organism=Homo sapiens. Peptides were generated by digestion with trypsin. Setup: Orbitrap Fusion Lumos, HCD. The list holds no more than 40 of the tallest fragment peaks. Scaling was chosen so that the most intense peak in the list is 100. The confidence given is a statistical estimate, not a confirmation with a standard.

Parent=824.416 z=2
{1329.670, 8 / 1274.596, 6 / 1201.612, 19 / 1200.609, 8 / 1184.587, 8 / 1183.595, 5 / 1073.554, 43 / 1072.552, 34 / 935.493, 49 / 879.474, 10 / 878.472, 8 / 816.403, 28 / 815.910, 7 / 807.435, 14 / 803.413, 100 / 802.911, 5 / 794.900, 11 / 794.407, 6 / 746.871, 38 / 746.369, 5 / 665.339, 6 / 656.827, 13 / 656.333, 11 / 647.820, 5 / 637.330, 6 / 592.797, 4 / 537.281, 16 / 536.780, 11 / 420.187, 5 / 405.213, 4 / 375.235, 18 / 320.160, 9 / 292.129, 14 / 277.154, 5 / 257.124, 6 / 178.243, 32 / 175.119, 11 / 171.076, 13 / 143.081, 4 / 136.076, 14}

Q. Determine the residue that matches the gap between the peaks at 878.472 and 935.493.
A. The peaks are 57.021 apart, matching glycine (G) with residue mass 57.021.

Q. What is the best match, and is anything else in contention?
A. [Carbamyl]-LYQQHGAGLFDVTR
P(correct): 0.85

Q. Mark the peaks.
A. 136.08 imm. Y, 175.12 y1, 320.16 b2, 375.24 y3, 420.19 internal YQQ, 536.78 y10++, 637.33 y5, 746.37 y13++, 807.44 y7, 878.47 y8, 935.49 y9, 1072.55 y10, 1073.55 y10 13C, 1183.60 y11-NH3, 1200.61 y11

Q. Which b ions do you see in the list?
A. b2.

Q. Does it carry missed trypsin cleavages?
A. None present.

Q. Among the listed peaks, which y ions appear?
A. y1, y3, y5, y7, y8, y9, y10, y11 and y13.